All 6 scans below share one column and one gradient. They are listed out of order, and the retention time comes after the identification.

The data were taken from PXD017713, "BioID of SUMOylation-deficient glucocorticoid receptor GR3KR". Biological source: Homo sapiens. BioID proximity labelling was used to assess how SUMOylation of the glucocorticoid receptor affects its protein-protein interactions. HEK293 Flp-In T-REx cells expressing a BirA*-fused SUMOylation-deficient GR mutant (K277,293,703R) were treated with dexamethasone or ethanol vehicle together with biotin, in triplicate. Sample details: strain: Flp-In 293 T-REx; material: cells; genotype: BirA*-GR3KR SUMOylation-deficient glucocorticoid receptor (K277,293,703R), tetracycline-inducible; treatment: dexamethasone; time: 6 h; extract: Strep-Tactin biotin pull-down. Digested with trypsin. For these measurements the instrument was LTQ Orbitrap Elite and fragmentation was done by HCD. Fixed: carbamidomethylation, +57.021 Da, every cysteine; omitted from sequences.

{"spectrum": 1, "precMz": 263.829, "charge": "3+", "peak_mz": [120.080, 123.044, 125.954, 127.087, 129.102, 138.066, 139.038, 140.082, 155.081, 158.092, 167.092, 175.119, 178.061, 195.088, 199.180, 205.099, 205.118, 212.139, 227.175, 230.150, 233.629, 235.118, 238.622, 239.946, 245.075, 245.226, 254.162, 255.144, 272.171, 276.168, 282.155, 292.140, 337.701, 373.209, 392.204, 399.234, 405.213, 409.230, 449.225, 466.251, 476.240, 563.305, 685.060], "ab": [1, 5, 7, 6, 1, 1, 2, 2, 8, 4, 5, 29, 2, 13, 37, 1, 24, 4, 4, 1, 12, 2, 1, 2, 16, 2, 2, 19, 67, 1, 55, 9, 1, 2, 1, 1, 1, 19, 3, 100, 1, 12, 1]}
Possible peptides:
- LLPGHPR (confident)
What each peak is: 466.251 y4, 272.171 y2, 282.155 y5 2+, 199.180 a2, 175.119 y1, 205.118 y3 2+, 409.230 y3, 255.144 y2-NH3, 195.088 internal-GH, 233.629 y4 2+, 563.305 y5, 292.140 internal-PGH, 155.081 internal-PG, 127.087 internal-PG-CO, 167.092 internal-GH-CO, 227.175 b2, 158.092 y1-NH3, 449.225 y4-NH3, 254.162 y2-H2O, 235.118 internal-HP, 392.204 y3-NH3
RT (min): 12.8

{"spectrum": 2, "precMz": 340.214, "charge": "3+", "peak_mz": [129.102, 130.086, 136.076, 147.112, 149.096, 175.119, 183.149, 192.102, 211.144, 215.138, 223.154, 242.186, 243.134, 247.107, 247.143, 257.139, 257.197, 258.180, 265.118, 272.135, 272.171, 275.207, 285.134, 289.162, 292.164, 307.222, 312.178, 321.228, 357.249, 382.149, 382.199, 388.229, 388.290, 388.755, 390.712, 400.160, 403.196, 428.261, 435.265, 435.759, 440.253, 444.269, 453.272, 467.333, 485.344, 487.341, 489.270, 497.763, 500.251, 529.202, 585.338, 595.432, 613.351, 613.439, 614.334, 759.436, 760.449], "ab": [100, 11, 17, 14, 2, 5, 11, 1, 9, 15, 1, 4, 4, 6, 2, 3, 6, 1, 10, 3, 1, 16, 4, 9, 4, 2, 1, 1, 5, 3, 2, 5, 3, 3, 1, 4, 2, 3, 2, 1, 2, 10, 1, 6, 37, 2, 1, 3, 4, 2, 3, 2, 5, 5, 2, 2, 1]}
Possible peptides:
- LEYKPIKK (confident)
What each peak is: 129.102 y1-H2O, 485.344 y4, 136.076 immonium Y, 275.207 y2, 215.138 a2, 147.112 y1, 130.086 y1-NH3, 444.269 y7-H2O 2+, 257.197 y2-H2O, 467.333 y4-H2O, 613.439 y5, 243.134 b2, 388.755 y6 2+, 388.290 y3, 307.222 y5 2+, 258.180 y2-NH3, 453.272 y7 2+
RT (min): 12.9

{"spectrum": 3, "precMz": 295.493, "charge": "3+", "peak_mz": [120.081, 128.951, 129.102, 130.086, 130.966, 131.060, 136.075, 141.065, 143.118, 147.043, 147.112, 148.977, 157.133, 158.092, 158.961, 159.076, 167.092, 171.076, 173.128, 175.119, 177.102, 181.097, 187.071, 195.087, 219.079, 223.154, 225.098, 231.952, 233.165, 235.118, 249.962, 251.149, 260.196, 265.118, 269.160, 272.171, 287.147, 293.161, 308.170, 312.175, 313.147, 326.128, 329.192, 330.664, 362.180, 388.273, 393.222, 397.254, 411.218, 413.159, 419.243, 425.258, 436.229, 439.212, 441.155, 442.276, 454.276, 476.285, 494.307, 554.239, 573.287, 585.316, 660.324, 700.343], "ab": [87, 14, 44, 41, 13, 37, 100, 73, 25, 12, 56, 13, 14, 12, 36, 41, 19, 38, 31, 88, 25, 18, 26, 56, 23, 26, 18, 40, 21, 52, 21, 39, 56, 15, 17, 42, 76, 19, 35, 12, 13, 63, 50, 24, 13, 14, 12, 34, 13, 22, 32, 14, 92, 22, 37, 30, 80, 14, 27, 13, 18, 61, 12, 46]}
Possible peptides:
- IADMGHLK (confident)
What each peak is: 454.276 y4, 585.316 y5, 260.196 y2, 147.112 y1, 700.343 y6, 129.102 y1-H2O, 130.086 y1-NH3, 397.254 y3, 293.161 y5 2+, 157.133 a2
RT (min): 16.8

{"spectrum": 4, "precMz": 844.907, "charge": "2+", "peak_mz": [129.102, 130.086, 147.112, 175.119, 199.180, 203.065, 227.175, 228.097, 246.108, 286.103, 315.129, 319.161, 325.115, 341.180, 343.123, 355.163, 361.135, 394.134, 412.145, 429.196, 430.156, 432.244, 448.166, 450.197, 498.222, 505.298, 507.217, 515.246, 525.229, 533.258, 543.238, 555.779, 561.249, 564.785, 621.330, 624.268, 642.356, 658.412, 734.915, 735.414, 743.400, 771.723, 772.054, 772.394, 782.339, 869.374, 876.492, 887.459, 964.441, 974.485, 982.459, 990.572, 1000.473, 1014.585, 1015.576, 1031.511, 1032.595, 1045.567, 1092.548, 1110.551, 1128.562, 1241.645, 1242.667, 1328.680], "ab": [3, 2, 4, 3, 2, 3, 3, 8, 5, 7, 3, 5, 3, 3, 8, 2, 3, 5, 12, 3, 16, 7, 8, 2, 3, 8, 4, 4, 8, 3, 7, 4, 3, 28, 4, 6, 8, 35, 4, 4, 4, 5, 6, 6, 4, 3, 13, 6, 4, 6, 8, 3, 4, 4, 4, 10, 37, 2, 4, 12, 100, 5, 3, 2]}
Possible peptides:
- DSTGSLPGSGSTHGTSLK (confident)
What each peak is: 1128.562 y12, 564.785 y12 2+, 430.156 b5-H2O, 1110.551 y12-H2O, 1031.511 y11, 448.166 b5, 228.097 internal-STG-H2O, 343.123 b4-H2O, 642.356 y6, 505.298 y5, 286.103 b3-H2O, 543.238 b6-H2O, 974.485 y10, 887.459 y9, 246.108 internal-STG, 1241.645 y13, 555.779 y12-H2O 2+, 147.112 y1, 621.330 y13 2+, 743.400 y7, 561.249 b6, 533.258 a6, 129.102 y1-H2O, 361.135 b4, 203.065 b2, 130.086 y1-NH3, 1328.680 y14
RT (min): 18.8

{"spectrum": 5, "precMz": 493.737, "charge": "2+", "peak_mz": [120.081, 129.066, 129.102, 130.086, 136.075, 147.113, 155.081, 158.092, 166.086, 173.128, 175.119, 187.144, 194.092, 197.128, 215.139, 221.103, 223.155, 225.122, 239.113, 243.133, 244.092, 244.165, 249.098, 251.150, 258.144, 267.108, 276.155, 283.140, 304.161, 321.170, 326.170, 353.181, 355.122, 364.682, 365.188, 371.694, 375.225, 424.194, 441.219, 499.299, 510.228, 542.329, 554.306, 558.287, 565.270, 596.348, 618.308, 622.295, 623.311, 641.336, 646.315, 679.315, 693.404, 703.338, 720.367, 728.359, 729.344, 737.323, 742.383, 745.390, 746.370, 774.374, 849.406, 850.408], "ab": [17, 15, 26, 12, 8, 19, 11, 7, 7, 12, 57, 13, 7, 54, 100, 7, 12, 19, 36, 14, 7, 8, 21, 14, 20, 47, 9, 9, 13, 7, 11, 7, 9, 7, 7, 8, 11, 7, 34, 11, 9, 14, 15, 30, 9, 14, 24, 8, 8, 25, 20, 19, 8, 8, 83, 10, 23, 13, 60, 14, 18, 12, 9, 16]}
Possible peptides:
- HEPIGYDR (confident)
What each peak is: 720.367 y6, 175.119 y1, 267.108 b2, 239.113 a2, 249.098 b2-H2O, 679.315 b6-H2O, 510.228 y4, 849.406 y7, 136.075 immonium Y, 703.338 y6-NH3, 623.311 y5, 158.092 y1-NH3
RT (min): 13.4

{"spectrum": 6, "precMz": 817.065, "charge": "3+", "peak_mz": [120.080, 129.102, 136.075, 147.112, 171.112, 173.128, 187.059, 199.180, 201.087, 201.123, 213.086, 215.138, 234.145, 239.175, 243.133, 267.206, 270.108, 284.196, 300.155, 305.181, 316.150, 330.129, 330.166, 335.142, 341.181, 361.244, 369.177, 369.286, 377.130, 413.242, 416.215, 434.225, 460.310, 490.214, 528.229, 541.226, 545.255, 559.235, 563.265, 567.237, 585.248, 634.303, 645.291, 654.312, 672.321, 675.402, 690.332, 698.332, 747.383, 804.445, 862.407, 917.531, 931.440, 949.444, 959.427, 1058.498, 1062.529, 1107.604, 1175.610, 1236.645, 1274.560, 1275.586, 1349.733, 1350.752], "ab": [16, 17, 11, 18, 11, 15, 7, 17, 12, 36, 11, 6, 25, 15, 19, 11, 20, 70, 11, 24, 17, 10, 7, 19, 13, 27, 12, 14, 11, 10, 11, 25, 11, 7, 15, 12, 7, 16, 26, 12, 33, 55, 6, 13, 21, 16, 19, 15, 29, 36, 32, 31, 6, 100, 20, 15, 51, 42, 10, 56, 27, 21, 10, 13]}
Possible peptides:
- LSSSDSIGPDVTDILSDIAEEASK (confident)
What each peak is: 949.444 y9, 634.303 y6, 1062.529 y10, 201.123 b2, 862.407 y8, 747.383 y7, 1274.560 b13, 563.265 y5, 234.145 y2, 434.225 y4, 305.181 y3, 672.321 b7-H2O, 270.108 internal-GPD, 959.427 b10, 690.332 b7, 147.112 y1, 129.102 y1-H2O, 316.150 internal-DSI, 559.235 b6-H2O, 173.128 a2, 528.229 internal-PDVTD, 1058.498 b11, 369.177 internal-GPDV, 201.087 internal-AE, 171.112 internal-IG, 416.215 y4-H2O, 213.086 internal-PD, 300.155 internal-DIA, 377.130 internal-SSSD, 330.129 internal-AEE, 1175.610 y11, 490.214 b5, 330.166 internal-TDI, 545.255 y5-H2O, 931.440 y9-H2O
RT (min): 59.2